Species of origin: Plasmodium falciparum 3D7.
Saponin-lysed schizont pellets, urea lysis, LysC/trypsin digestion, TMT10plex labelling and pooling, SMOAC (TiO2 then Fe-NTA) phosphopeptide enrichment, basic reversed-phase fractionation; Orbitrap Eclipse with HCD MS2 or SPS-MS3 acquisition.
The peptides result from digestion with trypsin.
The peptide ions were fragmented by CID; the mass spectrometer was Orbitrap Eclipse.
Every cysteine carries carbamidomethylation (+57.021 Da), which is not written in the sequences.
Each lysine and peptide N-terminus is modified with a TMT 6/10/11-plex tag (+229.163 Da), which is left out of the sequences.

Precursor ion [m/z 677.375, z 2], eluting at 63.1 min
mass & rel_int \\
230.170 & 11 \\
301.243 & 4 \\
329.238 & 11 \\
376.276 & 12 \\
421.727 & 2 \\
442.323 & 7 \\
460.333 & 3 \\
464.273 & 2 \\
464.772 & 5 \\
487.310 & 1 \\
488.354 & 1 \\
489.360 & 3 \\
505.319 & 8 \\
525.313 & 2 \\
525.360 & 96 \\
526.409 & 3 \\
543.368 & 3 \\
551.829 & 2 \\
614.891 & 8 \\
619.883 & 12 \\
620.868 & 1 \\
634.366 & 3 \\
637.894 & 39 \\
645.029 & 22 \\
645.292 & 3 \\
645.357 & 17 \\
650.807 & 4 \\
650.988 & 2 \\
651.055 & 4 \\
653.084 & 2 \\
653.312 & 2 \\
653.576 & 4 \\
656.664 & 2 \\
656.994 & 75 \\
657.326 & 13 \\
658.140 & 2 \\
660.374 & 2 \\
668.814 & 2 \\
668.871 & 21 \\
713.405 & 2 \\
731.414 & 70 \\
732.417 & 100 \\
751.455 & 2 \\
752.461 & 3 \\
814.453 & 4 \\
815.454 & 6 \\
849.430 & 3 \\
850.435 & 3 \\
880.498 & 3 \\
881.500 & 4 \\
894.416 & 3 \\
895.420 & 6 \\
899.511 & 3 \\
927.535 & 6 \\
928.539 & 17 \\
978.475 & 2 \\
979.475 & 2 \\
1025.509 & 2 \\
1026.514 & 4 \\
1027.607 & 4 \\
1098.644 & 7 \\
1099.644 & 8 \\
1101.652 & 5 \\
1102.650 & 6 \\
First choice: VLT[Phospho]PEEK
Estimated confidence: 99%
Calculated monoisotopic mass: 1352.7358 Da
Matched intensity: 37%
Backbone bonds with an ion: 6 of 6
From protein: Uncharacterized protein (PF3D7_1115800, Q8IIK7)
Residues the ladder does not order: none
Fragment matches:
230.170: tag ion
301.243: a1
329.238: b1
376.276: y1
442.323: b2
464.273: y6-H3PO4++
487.310: y2-H2O
505.319: y2
525.360: b3-H3PO4
634.366: y3
713.405: y4-H2O
731.414: y4
751.455: b5-H3PO4
814.453: y5-H3PO4
849.430: b5
850.435: b5 isotope
880.498: b6-H3PO4
894.416: y5-H2O
927.535: y6-H3PO4
978.475: b6
979.475: b6 isotope
1025.509: y6